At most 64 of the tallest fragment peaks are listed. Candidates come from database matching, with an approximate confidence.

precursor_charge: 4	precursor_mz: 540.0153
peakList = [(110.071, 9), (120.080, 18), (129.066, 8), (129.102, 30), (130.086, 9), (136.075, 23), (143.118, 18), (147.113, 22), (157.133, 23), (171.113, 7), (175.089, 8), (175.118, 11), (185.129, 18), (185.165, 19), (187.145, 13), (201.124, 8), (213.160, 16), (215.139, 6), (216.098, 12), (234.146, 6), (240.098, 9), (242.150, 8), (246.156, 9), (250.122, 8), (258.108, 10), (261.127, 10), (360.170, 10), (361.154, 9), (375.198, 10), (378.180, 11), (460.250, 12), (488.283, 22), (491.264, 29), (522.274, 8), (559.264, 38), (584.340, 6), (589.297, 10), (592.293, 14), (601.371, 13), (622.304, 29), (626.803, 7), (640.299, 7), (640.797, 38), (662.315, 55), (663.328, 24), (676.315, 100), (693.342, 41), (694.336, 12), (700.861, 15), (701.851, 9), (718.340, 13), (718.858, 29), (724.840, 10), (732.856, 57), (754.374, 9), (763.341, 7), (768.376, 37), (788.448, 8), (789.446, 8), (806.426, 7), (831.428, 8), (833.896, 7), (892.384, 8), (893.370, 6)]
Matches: {"STERETRQEYALAMIQCK": "99%"}
Mods: none | Formula: C89H149N27O31S2 | Mass error: -1.5 ppm | Backbone bonds with an ion: 9 of 17 | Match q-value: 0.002 | Observed mass: 2156.032 Da | Residues whose order the peaks leave open: S1-E9
Peak assignments:
ion	m/z
y1-H2O	129.102
y1-NH3	130.086
immonium Y	136.075
y1	147.113
AL-CO internal	157.133
AL internal	185.129
QE-H2O internal	240.098
IQ internal	242.150
y2	250.122
QE internal	258.108
y3-H2O	360.170
y3-NH3	361.154
y3	378.180
y4	491.264
b9^2	559.264
y5	622.304
b10^2	640.797
b11^2	676.315
y6	693.342
y12-NH3^2	718.858
b12^2	732.856
b13^2	768.376
y7	806.426
b14^2	833.896

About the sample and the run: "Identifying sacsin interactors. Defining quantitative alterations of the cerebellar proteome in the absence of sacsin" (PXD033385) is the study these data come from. Species in the dataset: Homo sapiens and Mus musculus. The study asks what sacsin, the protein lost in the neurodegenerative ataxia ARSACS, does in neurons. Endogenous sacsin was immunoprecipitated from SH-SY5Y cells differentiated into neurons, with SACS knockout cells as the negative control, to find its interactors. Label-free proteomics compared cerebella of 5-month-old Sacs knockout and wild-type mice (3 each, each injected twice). Recorded for this sample: strain: C57BL/6; material: cerebellum; genotype: wild type; extract: whole tissue lysate (8 M urea); method: Orbitrap Exploris 480. Proteins were digested with trypsin. Fragmentation was carried out by HCD.